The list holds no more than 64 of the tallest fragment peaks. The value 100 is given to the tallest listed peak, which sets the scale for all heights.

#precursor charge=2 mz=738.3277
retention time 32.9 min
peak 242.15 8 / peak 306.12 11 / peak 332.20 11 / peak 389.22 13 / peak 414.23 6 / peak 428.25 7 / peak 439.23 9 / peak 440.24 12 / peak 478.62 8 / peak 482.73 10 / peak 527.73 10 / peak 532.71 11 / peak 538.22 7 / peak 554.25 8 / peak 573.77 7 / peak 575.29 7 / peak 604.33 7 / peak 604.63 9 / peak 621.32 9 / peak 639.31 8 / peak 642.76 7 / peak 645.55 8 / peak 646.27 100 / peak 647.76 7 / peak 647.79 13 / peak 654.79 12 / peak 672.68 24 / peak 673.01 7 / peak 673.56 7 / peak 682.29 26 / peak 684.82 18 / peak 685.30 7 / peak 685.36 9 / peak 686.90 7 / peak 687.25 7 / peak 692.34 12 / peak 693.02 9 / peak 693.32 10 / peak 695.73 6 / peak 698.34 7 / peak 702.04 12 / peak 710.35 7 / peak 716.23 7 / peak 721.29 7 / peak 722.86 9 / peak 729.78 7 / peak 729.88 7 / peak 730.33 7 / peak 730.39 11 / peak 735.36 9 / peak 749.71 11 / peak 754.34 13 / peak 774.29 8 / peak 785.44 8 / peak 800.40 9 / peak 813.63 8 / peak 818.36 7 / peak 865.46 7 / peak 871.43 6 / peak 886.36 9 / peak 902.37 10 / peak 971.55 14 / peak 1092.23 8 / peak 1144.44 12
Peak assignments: 389.22 -> b(4), 439.23 -> y(3), 575.29 -> b(6), 639.31 -> y(5), 646.27 -> y(11)++, 647.79 -> b(12)++, 754.34 -> y(6)
Leading candidate: IAFGGEM[Oxidation]DEATRY (near certain)
Molecular formula: C63H94N16O23S
Monoisotopic mass: 1474.6398 Da
Bond coverage: 7 of 12
From protein: Aldehyde dehydrogenase family 3 member A2 (ALDH3A2, A0A3Q1LJ52)
Location: 345-357
Precursor neutral mass: 1474.641 Da
Peptide ends: one end was not made by the enzyme

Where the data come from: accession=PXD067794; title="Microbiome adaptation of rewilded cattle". The biological material was derived from Bos taurus. The sample: material: feces; setting: rewilded free-ranging herd, forest and coastal foraging; extract: microbial cell protein, in-gel tryptic digest. The protease here was trypsin. The experiment used timsTOF Pro as its mass spectrometer.